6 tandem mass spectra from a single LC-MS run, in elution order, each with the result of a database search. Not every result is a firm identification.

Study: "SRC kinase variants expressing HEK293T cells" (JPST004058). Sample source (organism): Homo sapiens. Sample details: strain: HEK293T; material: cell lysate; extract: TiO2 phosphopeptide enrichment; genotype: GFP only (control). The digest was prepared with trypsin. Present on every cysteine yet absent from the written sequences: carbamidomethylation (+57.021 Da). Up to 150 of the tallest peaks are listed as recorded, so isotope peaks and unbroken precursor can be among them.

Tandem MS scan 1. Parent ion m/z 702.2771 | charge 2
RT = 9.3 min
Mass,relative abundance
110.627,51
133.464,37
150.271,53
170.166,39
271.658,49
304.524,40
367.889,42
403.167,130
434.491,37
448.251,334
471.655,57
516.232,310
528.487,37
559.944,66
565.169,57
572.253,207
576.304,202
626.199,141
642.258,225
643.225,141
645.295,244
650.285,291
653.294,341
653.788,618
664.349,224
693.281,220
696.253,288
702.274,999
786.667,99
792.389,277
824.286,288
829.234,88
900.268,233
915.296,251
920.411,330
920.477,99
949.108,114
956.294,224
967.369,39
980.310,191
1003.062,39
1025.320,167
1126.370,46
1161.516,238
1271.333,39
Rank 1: GSGS[Phospho]DQESQSVSR (prob. 0.75); GS[Phospho]GSDQESQSVSR (prob. 0.10)
The site of the modification is ambiguous.
Protein: Zinc finger protein 536 (ZNF536, O15090) | Precursor neutral mass: 1402.540 Da
Peak assignments under the best match:
702.274 → precursor++
653.294 → precursor-H3PO4++
448.251 → y4
792.389 → y7
1161.516 → y11-H3PO4
956.294 → b9
693.281 → precursor-H2O++
576.304 → y5
1025.320 → b10-H2O
643.225 → b7-H3PO4

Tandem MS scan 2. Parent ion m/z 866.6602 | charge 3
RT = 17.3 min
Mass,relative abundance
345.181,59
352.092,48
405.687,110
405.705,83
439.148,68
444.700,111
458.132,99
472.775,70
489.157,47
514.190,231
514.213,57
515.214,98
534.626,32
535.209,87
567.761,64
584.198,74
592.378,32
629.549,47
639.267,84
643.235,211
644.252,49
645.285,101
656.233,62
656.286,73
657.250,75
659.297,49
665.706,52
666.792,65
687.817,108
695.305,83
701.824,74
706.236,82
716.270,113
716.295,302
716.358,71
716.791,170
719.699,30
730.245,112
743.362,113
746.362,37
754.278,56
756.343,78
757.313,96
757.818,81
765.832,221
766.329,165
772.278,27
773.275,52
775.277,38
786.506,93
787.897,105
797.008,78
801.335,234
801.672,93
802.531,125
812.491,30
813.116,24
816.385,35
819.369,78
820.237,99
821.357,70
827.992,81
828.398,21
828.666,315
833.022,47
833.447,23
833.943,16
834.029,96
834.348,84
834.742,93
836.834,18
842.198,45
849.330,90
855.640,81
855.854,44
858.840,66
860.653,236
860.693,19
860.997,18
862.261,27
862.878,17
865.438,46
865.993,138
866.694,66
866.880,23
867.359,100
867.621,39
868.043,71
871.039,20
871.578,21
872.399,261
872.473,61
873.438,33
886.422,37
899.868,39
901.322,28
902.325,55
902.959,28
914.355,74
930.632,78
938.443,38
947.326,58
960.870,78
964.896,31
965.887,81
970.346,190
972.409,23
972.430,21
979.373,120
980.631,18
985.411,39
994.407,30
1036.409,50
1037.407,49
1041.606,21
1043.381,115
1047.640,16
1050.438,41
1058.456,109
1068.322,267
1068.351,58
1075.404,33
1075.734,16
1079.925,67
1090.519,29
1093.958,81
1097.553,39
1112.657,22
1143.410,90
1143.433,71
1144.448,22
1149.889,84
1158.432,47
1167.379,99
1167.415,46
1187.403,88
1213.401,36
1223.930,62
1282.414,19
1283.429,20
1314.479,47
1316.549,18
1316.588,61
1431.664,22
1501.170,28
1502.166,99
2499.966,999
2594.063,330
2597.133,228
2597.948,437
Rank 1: KVEEEQEADEEDVS[Phospho]EEEAES[Phospho]K (prob. 0.99)
Protein: Thioredoxin-related transmembrane protein 1 (TMX1, Q9H3N1) | Precursor neutral mass: 2596.959 Da
Peak assignments:
2597.948 → precursor
716.295 → b12++
1068.322 → y8
872.399 → b7
860.653 → precursor-H2O+++
514.190 → y4
765.832 → b13++
643.235 → y5
970.346 → y8-H3PO4
716.791 → b12++ M+1
766.329 → b13++ M+1
743.362 → b6
1058.456 → b9
1167.379 → y9
757.313 → b13-NH3++
849.330 → b14++
535.209 → y9-H3PO4++
706.236 → y11++
757.818 → b13-NH3++ M+1
1093.958 → b19-H3PO4++
657.250 → y11-H3PO4++
584.198 → y9++
345.181 → y3-H3PO4
754.278 → y6-H2O
901.322 → y7
772.278 → y6
1282.414 → y10
1316.549 → b11

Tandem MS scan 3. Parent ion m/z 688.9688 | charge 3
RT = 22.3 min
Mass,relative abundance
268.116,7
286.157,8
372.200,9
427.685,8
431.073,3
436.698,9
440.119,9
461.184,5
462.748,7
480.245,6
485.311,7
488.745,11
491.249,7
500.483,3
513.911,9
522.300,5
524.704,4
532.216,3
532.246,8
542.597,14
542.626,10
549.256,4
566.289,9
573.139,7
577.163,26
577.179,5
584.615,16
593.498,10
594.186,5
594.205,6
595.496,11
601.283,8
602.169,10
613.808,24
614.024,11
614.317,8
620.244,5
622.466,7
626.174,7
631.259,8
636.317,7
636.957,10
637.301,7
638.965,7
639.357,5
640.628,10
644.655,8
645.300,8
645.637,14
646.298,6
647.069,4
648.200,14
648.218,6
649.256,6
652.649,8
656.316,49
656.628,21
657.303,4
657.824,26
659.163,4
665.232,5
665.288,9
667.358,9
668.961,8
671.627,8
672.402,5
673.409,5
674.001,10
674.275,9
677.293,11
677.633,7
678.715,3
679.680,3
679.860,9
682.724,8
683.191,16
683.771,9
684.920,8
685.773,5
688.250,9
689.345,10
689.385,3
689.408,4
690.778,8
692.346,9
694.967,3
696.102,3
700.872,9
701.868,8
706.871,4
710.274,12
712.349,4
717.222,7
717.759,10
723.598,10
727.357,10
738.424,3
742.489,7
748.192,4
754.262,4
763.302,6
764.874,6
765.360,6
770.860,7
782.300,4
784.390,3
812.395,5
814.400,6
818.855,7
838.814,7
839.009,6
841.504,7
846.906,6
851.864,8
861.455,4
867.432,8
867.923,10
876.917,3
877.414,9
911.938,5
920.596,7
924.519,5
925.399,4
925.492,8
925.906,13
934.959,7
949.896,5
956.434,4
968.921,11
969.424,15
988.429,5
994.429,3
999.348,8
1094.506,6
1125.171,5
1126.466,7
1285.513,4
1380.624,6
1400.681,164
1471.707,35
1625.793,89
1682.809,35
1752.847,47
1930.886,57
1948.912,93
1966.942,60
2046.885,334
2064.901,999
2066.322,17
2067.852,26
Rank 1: QS[Phospho]SGPGASSGTSGDHGELVVR (prob. 0.50); QSS[Phospho]GPGASSGTSGDHGELVVR (prob. 0.40)
The site of the modification is ambiguous.
Protein: Isoform 3 of Elongation factor 1-delta (EEF1D, P29692-3) | Precursor neutral mass: 2063.885 Da
Peak assignments under the best match:
2064.901 → precursor
1400.681 → y14
1625.793 → y17
656.316 → precursor-H3PO4+++
1471.707 → y15
1682.809 → y18
577.163 → b6-NH3
613.808 → y12++
969.424 → y20++ M+1
648.200 → b7-NH3
968.921 → y20++
727.357 → y15-H2O++
440.119 → b4
462.748 → y8++
764.874 → y16++
594.186 → b6
665.232 → b7
672.402 → y6
876.917 → y19-NH3++

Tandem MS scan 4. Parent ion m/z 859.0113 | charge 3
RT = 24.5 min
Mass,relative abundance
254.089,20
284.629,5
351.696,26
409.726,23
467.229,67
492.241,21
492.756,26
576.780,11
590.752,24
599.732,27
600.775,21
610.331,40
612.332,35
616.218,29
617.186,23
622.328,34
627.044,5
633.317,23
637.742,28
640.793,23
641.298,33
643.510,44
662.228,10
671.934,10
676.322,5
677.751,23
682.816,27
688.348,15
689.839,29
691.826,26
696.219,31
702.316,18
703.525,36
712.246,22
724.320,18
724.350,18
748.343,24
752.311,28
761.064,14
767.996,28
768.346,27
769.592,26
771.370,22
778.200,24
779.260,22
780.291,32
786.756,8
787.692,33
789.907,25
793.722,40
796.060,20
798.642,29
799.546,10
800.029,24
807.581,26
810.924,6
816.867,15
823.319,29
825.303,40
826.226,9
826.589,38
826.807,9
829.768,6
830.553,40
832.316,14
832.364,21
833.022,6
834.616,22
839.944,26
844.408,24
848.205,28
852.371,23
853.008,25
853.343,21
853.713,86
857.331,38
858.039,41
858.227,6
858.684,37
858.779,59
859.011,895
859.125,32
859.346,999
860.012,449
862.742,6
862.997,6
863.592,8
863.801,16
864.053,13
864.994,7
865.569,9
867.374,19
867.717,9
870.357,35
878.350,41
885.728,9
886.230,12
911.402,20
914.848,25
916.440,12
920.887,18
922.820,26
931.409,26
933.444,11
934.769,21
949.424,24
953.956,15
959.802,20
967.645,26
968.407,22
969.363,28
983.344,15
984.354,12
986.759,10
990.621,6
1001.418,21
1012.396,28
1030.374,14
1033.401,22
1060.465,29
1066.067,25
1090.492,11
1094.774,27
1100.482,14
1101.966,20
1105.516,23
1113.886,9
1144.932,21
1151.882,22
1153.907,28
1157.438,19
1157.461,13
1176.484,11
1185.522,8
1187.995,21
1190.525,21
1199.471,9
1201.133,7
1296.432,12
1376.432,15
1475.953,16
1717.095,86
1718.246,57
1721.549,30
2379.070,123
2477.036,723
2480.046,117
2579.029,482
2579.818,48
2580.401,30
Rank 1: RLPQDHADSCVVS[Phospho]S[Phospho]DDEELSR (prob. 0.90)
Protein: E3 ubiquitin-protein ligase RNF4 (RNF4, P78317) | Precursor neutral mass: 2574.012 Da
Peak assignments:
859.346 → precursor+++ M+1
859.011 → precursor+++
467.229 → b8++
610.331 → b5
599.732 → y10-H3PO4++
853.008 → precursor-H2O+++
590.752 → b10++
748.343 → y6
633.317 → y5
853.343 → precursor-H2O+++ M+1
1157.438 → b19++
983.344 → y16++
1030.374 → y8
1296.432 → y10
933.444 → b8

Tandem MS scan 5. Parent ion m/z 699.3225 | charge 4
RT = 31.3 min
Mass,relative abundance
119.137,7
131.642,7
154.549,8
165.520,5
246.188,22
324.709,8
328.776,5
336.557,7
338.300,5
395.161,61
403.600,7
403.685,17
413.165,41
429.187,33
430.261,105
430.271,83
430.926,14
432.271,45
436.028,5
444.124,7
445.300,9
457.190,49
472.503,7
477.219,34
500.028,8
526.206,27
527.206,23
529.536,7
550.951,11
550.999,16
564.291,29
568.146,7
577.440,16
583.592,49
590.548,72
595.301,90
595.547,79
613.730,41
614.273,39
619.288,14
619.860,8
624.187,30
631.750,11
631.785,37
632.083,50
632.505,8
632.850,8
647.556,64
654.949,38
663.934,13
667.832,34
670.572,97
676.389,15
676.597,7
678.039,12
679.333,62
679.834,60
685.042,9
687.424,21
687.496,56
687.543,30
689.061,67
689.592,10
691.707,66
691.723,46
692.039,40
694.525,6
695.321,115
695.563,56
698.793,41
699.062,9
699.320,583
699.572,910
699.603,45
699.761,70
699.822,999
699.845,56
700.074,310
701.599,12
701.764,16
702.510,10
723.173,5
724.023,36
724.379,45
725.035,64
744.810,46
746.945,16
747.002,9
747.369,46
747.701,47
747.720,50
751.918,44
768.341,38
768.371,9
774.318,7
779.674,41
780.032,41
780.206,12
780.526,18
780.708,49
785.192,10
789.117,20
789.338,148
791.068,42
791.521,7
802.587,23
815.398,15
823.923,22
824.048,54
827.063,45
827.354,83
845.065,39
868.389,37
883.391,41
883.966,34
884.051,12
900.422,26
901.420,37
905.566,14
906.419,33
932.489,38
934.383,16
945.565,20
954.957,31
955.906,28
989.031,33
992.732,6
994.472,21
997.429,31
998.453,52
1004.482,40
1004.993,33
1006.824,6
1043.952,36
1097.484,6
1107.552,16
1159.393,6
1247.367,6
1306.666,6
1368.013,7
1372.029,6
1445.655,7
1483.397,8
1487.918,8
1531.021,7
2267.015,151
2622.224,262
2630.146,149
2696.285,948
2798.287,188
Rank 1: GDFHS[Phospho]PIVLGRPPNTEDRES[Phospho]PSVK (prob. 0.85); other (prob. 0.15)
Protein: Myocyte-specific enhancer factor 2A (MEF2A, Q02078) | Precursor neutral mass: 2793.261 Da
Peak assignments:
699.822 → precursor++++ M+2
699.572 → precursor++++ M+1
699.320 → precursor++++
700.074 → precursor++++ M+3
2622.224 → y22
2267.015 → b20-H3PO4
2630.146 → b23-H2O
430.261 → y4
457.190 → b4
724.379 → y19+++
780.032 → y20+++
883.391 → b23+++
614.273 → y10++
768.341 → y13++
429.187 → a4
997.429 → y8
624.187 → b5
526.206 → b5-H3PO4

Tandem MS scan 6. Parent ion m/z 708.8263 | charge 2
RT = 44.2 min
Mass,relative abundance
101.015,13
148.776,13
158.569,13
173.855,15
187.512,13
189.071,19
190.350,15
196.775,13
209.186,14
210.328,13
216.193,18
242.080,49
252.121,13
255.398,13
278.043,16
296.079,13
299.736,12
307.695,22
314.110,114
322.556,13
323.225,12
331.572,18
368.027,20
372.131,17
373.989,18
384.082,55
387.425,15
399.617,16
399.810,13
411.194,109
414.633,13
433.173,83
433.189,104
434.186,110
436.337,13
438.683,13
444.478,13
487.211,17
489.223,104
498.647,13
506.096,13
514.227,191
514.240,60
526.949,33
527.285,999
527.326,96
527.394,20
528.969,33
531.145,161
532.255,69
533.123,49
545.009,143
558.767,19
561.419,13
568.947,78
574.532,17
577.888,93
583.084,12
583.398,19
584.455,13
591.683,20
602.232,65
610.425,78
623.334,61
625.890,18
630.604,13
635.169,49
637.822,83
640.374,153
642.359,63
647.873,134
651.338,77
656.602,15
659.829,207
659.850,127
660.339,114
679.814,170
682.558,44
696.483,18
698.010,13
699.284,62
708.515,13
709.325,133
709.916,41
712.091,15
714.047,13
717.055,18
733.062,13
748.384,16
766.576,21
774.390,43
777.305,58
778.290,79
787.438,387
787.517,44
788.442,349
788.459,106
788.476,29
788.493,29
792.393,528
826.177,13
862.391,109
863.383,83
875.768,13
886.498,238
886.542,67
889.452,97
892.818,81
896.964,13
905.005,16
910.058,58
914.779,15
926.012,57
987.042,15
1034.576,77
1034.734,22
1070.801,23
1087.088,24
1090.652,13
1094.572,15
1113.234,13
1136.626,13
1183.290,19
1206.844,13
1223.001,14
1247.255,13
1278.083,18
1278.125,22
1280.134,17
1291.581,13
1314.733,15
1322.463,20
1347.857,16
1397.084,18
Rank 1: S[Phospho]TDFVFIPPEGK (prob. 0.70); ST[Phospho]DFVFIPPEGK (prob. 0.30)
The site of the modification is ambiguous.
Protein: Telomere-associated protein RIF1 (RIF1, Q5UIP0) | Precursor neutral mass: 1415.638 Da
Peak assignments under the best match:
527.285 → y5
792.393 → b7-H3PO4
787.438 → y7
788.442 → y7 M+1
886.498 → y8
659.829 → precursor-H3PO4++
531.145 → b4
640.374 → y6
889.452 → b8-H3PO4
433.173 → b4-H3PO4
623.334 → y6-NH3
384.082 → b3